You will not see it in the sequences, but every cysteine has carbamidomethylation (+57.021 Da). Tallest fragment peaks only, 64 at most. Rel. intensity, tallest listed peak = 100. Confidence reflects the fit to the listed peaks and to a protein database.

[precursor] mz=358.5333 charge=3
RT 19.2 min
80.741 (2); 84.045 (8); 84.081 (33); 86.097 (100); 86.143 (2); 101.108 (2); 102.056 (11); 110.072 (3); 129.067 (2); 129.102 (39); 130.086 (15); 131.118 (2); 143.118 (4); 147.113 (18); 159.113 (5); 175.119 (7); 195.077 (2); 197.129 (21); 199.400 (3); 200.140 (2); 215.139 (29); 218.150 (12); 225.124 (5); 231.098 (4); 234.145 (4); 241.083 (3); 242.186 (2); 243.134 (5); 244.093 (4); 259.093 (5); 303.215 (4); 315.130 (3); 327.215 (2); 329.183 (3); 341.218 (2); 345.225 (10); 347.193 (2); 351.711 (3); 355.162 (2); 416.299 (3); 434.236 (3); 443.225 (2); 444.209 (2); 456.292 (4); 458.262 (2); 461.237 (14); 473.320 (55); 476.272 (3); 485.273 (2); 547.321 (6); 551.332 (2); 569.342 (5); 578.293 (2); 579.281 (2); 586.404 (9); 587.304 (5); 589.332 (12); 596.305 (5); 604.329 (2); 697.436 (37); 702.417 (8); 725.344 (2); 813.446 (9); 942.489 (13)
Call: LEELKNEAK, 0.99
PTMs: none
Chemical formula: C46H80N12O17
Calculated mass: 1072.5764 Da
Mass error: +1.5 ppm
Bonds covered: 7 of 8
Residues whose order the peaks leave open: L1-E2
Peaks accounted for: 84.045 Imm-E-H2O; 84.081 Imm-K-NH3; 86.097 Imm-L/I; 101.108 Imm-K; 102.056 Imm-E; 129.102 y1-H2O; 130.086 y1-NH3; 147.113 y1; 200.140 y2-H2O; 215.139 a2; 218.150 y2; 225.124 b2-H2O; 231.098 int. EE-CO; 241.083 int. EE-H2O; 242.186 int. LK; 243.134 b2; 244.093 int. NE; 259.093 int. EE; 315.130 int. NEA; 329.183 y3-H2O; 347.193 y3; 351.711 y6^2+; 443.225 y4-H2O; 444.209 y4-NH3; 461.237 y4; 485.273 int. ELKN; 589.332 y5; 702.417 y6; 813.446 y7-H2O; 942.489 y8-H2O

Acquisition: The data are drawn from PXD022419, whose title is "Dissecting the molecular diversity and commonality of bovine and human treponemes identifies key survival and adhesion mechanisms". Digestion protease: trypsin. Which instrument? Q Exactive.